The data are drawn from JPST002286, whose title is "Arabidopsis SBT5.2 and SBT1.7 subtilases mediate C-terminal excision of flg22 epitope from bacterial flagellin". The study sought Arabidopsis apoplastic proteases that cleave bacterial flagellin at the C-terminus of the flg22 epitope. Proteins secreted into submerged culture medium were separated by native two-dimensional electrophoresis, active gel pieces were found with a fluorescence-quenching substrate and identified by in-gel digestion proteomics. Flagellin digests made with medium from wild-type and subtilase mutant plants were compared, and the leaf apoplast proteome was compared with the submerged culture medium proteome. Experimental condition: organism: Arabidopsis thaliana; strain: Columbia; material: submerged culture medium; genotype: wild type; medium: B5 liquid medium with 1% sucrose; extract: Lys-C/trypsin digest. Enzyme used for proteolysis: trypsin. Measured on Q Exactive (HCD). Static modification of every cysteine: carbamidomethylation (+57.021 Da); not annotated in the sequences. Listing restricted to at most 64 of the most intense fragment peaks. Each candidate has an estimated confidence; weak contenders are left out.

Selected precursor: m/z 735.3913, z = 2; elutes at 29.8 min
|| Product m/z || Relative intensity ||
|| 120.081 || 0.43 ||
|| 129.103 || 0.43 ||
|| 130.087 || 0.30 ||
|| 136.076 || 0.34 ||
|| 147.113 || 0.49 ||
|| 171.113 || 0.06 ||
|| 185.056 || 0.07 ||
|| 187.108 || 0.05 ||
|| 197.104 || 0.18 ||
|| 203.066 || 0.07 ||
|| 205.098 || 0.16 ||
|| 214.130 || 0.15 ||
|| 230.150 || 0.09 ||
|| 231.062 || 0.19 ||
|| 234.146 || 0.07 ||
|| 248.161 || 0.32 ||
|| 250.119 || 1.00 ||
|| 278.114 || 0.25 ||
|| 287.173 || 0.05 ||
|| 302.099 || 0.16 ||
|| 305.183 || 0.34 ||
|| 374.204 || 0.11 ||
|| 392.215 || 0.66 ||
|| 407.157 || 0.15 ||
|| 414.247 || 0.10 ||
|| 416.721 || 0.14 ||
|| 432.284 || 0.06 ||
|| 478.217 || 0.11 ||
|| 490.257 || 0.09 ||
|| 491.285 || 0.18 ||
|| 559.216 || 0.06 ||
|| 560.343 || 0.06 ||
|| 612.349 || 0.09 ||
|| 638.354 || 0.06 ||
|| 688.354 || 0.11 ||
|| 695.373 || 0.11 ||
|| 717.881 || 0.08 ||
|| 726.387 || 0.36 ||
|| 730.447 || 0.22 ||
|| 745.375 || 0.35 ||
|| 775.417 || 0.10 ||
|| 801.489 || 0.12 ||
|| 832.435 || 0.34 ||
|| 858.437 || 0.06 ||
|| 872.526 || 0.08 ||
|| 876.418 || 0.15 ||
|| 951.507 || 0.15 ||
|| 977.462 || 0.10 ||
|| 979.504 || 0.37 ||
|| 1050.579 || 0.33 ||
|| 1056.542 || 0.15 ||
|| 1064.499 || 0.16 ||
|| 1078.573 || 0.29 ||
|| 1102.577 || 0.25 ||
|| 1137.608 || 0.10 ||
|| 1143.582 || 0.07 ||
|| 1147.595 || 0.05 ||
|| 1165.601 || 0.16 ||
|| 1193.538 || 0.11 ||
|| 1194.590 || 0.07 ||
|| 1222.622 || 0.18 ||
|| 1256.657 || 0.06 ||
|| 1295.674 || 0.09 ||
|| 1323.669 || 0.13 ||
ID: GRISPTYGFVSGTK, near certain
Mods: none
Mass error: +0.4 ppm
Matched intensity: 66%
Neutral mass: 1468.768 Da
Order taken from the database: G1-R2, P5-T6
Peaks accounted for:
- imm. F, 120.081
- y1-18, 129.103
- y1-17, 130.087
- imm. Y, 136.076
- y1, 147.113
- internal VS, 187.108
- b2-17, 197.104
- internal GF, 205.098
- b2, 214.130
- y2-18, 230.150
- y2, 248.161
- y3-18, 287.173
- y3, 305.183
- y4-18, 374.204
- y4, 392.215
- b4, 414.247
- b8(2+), 416.721
- b9(2+), 490.257
- y5, 491.285
- b6, 612.349
- y6, 638.354
- y7, 695.373
- p-18(2+), 726.387
- b7, 775.417
- b8, 832.435
- y8, 858.437
- a9, 951.507
- b9, 979.504
- a10, 1050.579
- y10, 1056.542
- b10, 1078.573
- a11, 1137.608
- y11, 1143.582
- b11-18, 1147.595
- b11, 1165.601
- b12, 1222.622
- y12, 1256.657
- a13, 1295.674
- b13, 1323.669